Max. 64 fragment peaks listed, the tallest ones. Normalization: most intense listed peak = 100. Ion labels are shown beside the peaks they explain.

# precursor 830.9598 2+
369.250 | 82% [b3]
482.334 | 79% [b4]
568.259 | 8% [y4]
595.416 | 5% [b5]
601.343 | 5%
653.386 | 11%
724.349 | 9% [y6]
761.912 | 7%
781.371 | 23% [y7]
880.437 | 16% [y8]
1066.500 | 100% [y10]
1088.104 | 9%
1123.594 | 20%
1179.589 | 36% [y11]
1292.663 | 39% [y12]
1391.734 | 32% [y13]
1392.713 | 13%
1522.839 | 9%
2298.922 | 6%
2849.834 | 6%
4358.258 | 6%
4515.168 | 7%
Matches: {"(cam)-VLVLLGEVGGVEEYK": "75%", "another sequence or form": "25%"}
Measured neutral mass: 1659.905 Da

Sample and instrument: Species sampled: Verticillium dahliae JR2. Sample details: strain: JR2; material: mycelium; medium: simulated xylem medium; time: 2 days; extract: GFP pull-down eluate. Proteins were digested with trypsin. Analysis was carried out on Q Exactive HF. Peaks come from MaxQuant's processed lists, in which most multiply charged fragments are given as 1+.